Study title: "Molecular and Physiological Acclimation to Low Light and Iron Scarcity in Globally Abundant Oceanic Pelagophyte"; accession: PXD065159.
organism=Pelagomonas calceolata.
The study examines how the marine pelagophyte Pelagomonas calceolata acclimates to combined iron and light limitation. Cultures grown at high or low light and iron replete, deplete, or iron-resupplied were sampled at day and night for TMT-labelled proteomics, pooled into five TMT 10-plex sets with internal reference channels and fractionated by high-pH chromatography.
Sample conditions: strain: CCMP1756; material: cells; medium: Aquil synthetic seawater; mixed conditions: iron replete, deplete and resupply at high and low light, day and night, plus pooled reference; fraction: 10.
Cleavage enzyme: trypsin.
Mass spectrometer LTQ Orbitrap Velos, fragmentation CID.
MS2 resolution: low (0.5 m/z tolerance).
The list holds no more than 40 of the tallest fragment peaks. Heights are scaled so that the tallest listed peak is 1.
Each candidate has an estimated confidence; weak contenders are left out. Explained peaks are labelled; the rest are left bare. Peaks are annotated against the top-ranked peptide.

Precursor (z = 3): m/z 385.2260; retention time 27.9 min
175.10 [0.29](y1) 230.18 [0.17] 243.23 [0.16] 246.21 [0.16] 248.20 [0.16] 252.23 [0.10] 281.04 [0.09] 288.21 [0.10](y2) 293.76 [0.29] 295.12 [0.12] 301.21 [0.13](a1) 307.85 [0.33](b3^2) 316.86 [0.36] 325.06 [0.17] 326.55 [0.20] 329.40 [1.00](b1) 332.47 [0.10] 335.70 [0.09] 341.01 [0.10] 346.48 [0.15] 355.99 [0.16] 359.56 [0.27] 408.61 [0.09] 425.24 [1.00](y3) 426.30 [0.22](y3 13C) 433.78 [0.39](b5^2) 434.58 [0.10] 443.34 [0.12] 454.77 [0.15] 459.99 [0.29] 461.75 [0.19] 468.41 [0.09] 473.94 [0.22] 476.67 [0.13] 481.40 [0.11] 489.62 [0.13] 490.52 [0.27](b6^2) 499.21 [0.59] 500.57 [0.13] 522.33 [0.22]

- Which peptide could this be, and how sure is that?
  [TMT6plex]-VREDHIR (98%)